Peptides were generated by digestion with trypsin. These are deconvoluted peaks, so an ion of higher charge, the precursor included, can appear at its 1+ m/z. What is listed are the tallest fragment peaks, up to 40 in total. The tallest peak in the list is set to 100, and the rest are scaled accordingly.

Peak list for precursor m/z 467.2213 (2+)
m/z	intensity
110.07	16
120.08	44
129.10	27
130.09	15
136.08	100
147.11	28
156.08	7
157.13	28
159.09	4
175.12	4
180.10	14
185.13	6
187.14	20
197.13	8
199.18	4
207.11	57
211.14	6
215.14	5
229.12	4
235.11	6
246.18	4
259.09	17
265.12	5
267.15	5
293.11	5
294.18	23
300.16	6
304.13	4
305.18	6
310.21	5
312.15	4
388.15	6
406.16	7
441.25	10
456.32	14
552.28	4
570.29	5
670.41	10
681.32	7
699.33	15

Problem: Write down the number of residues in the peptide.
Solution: 7 amino acid residues.

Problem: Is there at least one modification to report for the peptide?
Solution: The answer is no.

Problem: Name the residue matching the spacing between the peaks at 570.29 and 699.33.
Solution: A residue mass of 129.04, that of glutamate (E), matches the observed gap of 129.04.

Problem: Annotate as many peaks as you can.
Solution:
m/z 147.11: y1
m/z 294.18: y2
m/z 441.25: y3
m/z 570.29: y4
m/z 699.33: y5
m/z 235.11: b2
m/z 129.10: y1-H2O
m/z 130.09: y1-NH3
m/z 552.28: y4-H2O
m/z 681.32: y5-H2O
m/z 207.11: a2
m/z 259.09: internal EE
m/z 265.12: internal YE-CO
m/z 293.11: internal YE
m/z 388.15: internal EEF-H2O
m/z 406.16: internal EEF
m/z 120.08: imm. F
m/z 136.08: imm. Y

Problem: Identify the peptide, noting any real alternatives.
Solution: AYEEFFK (99%)

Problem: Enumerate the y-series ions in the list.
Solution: y1, y2, y3, y4 and y5.

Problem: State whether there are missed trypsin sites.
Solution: There are none.